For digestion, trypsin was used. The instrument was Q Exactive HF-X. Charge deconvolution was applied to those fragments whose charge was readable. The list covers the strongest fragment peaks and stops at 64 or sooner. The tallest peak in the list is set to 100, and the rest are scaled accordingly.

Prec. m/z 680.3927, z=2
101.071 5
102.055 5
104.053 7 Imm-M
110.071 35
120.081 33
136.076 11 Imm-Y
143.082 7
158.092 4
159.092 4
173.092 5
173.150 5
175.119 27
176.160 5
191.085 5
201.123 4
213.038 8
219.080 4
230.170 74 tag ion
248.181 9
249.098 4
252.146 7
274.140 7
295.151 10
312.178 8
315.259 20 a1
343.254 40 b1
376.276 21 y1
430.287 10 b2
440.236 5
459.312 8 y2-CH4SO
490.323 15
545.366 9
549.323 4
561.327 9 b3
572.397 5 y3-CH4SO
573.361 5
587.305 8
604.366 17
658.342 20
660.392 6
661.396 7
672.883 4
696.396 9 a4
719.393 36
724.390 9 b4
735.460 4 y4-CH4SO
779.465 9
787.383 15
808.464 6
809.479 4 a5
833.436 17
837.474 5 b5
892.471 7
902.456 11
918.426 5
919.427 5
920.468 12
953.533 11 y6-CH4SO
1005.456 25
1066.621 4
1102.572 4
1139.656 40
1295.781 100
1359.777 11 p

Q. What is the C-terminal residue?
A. Lysine, symbol K.

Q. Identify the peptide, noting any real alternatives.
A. [+229.1629]-LSMYLM[+15.9949]K[+229.1629] (prob. 98%)

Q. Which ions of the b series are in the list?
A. b1, b2, b3, b4 and b5.

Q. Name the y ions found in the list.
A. y1.

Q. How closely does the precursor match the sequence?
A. The calculated value is m/z 680.3927, and the resulting error is +0.1 ppm.